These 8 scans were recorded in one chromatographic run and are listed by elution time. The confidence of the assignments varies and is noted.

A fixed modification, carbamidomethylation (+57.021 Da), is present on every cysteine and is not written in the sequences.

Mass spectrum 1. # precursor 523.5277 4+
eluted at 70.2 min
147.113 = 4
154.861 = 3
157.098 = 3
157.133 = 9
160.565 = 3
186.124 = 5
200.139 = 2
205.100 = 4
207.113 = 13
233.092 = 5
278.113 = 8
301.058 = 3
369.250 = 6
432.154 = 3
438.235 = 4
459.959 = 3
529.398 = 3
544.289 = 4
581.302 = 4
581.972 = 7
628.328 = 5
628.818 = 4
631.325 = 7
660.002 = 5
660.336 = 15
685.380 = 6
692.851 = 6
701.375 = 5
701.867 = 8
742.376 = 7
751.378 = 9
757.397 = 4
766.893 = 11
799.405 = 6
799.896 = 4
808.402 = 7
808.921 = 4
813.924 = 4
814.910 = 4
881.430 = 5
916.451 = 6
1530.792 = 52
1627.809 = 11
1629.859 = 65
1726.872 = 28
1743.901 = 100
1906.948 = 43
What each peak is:
147.113: y1
157.133: a2
278.113: internal YN
438.235: y7++
544.289: b10++
581.972: y15+++
660.002: y17+++
692.851: y12-NH3++
701.375: y12++
742.376: b13-NH3++
1530.792: y13
1629.859: y14
1726.872: y15-NH3
1743.901: y15
1906.948: y16
Rank 1: IAYNVEAARVEQRTDLDK, 0.99
Formula: C89H147N27O31

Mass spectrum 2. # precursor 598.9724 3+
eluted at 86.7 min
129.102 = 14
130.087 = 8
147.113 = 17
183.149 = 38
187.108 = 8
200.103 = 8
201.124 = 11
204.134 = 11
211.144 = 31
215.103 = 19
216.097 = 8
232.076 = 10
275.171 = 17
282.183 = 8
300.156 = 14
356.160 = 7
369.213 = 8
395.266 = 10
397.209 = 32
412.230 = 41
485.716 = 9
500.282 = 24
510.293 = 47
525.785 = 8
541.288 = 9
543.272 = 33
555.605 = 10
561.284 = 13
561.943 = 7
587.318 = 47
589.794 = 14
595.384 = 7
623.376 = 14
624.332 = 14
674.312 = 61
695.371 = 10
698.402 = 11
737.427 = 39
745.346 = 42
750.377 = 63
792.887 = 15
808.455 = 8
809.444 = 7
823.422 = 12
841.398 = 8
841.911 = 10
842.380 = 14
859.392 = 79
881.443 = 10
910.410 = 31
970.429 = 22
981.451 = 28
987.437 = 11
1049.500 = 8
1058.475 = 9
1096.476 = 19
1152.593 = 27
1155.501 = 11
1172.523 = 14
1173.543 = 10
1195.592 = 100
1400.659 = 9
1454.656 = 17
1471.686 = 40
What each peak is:
129.102: y1-H2O
130.087: y1-NH3
147.113: y1
183.149: a2
187.108: y2-NH3
200.103: internal AQ
204.134: y2
211.144: b2
275.171: y3
282.183: internal PLA
300.156: internal LAD
395.266: b4
397.209: internal PLAD
412.230: y4
485.716: y9-NH3++
510.293: b5
543.272: y5
595.384: a6
623.376: b6
624.332: internal PLADIN
674.312: y6
737.427: b7
745.346: y7
792.887: y15++
808.455: b8
841.398: y16++
842.380: y8-NH3
859.392: y8
970.429: y9-NH3
987.437: y9
1058.475: y10
1155.501: y11-NH3
1172.523: y11
1400.659: y13
1454.656: y14-NH3
1471.686: y14
Rank 1: LPLADINAQNAMMHAGK, 0.99
Formula: C76H127N23O23S2

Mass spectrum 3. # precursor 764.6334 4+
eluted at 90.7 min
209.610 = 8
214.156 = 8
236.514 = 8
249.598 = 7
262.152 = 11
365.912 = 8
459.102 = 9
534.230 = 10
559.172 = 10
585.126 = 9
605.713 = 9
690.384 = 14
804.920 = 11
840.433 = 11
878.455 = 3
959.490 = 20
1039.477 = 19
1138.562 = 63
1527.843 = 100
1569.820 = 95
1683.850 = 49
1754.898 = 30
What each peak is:
262.152: y2
690.384: y6
959.490: y16++
1039.477: b10
1138.562: b11
1569.820: y13
1683.850: y14
1754.898: y15
Rank 1: ALLMHGTEGEVYANPQRCPQISLIDSR, 0.90
Formula: C130H211N39O42S2

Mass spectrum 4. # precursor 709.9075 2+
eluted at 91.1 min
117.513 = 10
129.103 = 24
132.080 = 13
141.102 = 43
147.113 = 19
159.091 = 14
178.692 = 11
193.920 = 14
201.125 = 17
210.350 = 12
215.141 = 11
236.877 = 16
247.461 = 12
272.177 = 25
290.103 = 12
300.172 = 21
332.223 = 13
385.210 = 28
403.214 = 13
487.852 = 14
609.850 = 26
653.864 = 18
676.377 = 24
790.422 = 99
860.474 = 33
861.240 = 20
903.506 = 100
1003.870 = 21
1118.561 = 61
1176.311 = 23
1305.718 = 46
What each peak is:
129.103: y1-H2O
147.113: y1
201.125: b2
385.210: b4-H2O
403.214: b4
609.850: y10++
676.377: y5
790.422: y6
903.506: y7
1305.718: y11
Rank 1: ISTTLINLMERK, 0.75 or ISTTIINLMERK, 0.25

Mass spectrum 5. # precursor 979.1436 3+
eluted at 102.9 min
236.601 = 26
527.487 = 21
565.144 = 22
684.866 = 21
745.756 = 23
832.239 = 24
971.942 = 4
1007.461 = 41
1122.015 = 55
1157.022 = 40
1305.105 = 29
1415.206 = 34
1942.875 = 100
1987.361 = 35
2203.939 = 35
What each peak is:
971.942: y17++
1007.461: y18++
1157.022: y21++
1942.875: y17
Rank 1: VDLPVVADIAPEQDDSVEPRDNTGMPR, 0.60

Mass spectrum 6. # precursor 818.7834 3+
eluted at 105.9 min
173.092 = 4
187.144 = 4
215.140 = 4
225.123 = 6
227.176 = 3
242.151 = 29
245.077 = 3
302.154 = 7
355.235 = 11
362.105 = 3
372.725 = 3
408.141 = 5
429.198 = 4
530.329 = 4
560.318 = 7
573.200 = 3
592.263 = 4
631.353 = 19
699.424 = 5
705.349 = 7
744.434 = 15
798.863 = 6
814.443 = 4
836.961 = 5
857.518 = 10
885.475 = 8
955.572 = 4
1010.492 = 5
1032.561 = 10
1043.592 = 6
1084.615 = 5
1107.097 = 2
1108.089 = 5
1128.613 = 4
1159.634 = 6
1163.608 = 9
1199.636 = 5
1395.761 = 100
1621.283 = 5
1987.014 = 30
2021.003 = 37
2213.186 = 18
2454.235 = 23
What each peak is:
225.123: b2-NH3
227.176: internal IL
242.151: b2
245.077: internal DE
355.235: b3
408.141: internal DEY
429.198: internal LADE
955.572: y9
1084.615: y10
1107.097: y20++
1199.636: y11
1395.761: y13
1987.014: y18
2213.186: y20
Rank 1: LQILADEYLPVDESGIPRQGLK, 0.90
Formula: C110H180N28O35
Looks chimeric with: TLESGRAVAFMMDDALLAGERAK (3+, m/z 818.08): b2 215.140, y5 560.318, y6 631.353, y7 744.434, b8 814.443, y8 857.518, b9 885.475, y10 1043.592

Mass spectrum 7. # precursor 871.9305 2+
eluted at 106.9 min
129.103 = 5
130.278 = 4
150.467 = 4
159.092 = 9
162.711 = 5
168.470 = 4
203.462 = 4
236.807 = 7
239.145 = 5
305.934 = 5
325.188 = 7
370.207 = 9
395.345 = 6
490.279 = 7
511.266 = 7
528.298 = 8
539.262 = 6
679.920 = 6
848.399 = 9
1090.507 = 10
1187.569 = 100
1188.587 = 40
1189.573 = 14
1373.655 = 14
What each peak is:
159.092: imm. W
370.207: b4
490.279: y4
511.266: internal NWPL
539.262: b5-NH3
848.399: y7
1090.507: y9
1187.569: y10
1373.655: y11
Rank 1: LAANWPLEQDDMLAR, 0.90
Formula: C76H119N21O24S

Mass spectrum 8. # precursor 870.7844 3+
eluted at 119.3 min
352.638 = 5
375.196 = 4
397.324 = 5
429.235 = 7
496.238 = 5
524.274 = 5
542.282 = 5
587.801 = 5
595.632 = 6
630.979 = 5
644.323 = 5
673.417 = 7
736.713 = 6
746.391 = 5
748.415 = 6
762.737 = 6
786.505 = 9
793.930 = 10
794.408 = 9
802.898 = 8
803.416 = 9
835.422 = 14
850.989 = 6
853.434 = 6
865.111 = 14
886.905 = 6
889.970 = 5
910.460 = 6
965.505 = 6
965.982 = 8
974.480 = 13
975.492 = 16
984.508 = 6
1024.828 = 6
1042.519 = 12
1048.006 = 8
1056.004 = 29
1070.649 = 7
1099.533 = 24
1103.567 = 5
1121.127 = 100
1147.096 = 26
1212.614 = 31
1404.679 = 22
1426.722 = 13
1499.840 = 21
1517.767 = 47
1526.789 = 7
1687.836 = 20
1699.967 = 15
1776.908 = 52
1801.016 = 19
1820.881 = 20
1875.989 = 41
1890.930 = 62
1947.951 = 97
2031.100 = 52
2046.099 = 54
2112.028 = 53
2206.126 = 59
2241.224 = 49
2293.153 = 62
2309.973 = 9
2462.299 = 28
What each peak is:
375.196: y3
865.111: precursor-NH3+++
1103.567: y19++
1147.096: y20++
1776.908: y15
1875.989: y16
2046.099: y18
2206.126: y19
2293.153: y20
Rank 1: FGLSCGLVSTDRAQFEQLLLEAR, 0.90
Formula: C114H184N32O36S

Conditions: The material is from Salmonella enterica subsp. enterica serovar Typhimurium str. 14028S. The study examines how Salmonella Typhimurium adapts its proteome to growth outside the host, combining nutrient-rich (LB) or minimal (PCN) medium with growth temperatures from 8 °C to 37 °C. Whole-cell lysates of wild-type cultures at late-log phase were analysed by label-free quantification, with three biological replicates per condition. Each lower temperature was compared with 37 °C in the same medium. Sample details: strain: 14028s (NCTC 12023); genotype: wild type; material: whole cell lysate; treatment: growth temperature 20 °C; medium: LB medium. Proteins were subjected to digestion with trypsin. Instrument for these spectra: Q Exactive.